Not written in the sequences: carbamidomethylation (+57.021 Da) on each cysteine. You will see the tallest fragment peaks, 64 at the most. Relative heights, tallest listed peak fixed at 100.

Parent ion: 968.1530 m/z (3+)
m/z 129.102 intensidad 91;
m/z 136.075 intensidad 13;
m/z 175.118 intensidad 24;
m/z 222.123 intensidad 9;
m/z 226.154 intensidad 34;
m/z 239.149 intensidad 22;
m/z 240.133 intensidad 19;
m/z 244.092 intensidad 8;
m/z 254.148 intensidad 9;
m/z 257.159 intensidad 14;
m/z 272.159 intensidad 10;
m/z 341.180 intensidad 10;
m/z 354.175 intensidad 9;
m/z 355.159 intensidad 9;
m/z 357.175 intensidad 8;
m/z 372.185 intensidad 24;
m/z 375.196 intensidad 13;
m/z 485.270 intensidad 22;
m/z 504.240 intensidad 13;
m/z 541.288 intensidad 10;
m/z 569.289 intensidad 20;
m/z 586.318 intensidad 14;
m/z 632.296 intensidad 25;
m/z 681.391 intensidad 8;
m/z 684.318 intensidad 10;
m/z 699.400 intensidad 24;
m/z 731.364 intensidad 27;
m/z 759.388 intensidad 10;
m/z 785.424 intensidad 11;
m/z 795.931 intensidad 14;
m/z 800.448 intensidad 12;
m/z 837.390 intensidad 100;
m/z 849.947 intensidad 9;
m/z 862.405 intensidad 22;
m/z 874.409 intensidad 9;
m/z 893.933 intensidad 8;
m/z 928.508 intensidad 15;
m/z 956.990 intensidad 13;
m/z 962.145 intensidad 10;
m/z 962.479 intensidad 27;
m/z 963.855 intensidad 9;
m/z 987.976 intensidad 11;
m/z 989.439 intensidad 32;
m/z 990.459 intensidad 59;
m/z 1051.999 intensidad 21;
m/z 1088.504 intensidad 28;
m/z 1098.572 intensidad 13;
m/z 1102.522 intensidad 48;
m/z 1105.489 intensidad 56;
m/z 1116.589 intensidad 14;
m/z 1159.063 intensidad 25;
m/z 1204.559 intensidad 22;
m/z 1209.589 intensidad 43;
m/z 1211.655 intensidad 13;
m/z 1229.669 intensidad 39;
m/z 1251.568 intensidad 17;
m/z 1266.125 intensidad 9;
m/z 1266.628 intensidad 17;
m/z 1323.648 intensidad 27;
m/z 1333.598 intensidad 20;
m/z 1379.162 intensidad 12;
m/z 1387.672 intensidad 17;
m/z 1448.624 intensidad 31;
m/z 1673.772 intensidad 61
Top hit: KQDITITGASTLPKDEVDQMVQEAER, 99%
Modified residues: none
Precursor error: -0.6 ppm
Precursor neutral mass: 2901.437 Da
Residues the ladder does not order: G8-A9, S10-T11, P13-K14, A24-E25
Fragment ions: [(175.118, "y1"), (226.154, "int. PK"), (239.149, "b2-H2O"), (240.133, "b2-NH3"), (244.092, "int. QD"), (254.148, "int. ITG-H2O"), (257.159, "b2"), (272.159, "int. ITG"), (341.180, "int. PKD"), (354.175, "b3-H2O"), (355.159, "b3-NH3"), (357.175, "int. QDI"), (372.185, "b3"), (375.196, "y3"), (485.270, "b4"), (504.240, "y4"), (569.289, "b5-NH3"), (586.318, "b5"), (632.296, "y5"), (681.391, "b6-H2O"), (684.318, "int. PKDEVD"), (699.400, "b6"), (731.364, "y6"), (785.424, "b15^2"), (800.448, "b7"), (837.390, "y14^2"), (849.947, "b16^2"), (862.405, "y7"), (893.933, "y15^2"), (928.508, "b9"), (956.990, "b18^2"), (962.145, "parent-H2O^3"), (962.479, "parent-NH3^3"), (987.976, "y17^2"), (990.459, "y8"), (1051.999, "y19^2"), (1098.572, "b11-H2O"), (1102.522, "y20^2"), (1105.489, "y9"), (1116.589, "b11"), (1159.063, "y21^2"), (1204.559, "y10"), (1209.589, "y22^2"), (1211.655, "b12-H2O"), (1229.669, "b12"), (1266.125, "y23^2"), (1266.628, "y23^2+i"), (1323.648, "y24^2"), (1333.598, "y11"), (1379.162, "y25-NH3^2"), (1387.672, "y25^2"), (1448.624, "y12"), (1673.772, "y14")]

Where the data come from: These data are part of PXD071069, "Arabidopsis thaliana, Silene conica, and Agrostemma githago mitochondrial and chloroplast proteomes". The study asks how loss of mitochondrial tRNA and ribosomal protein genes has reshaped the mitochondrial translation machinery, by comparing proteomes of purified mitochondria, purified chloroplasts and total leaf tissue across flowering plants with different mitochondrial gene content. Two biological replicates were taken per species and sample type. This subset holds the Arabidopsis thaliana purified chloroplast replicates. The sample: organism: Arabidopsis thaliana; strain: Col-0; material: purified chloroplasts from rosette leaves; time: about 9 weeks after sowing; medium: potting mix, short day (10 h light); extract: PreOmics iST lysis, S-trap tryptic digest. Enzyme: trypsin. Tandem mass spectra were obtained on Q Exactive HF by means of HCD fragmentation.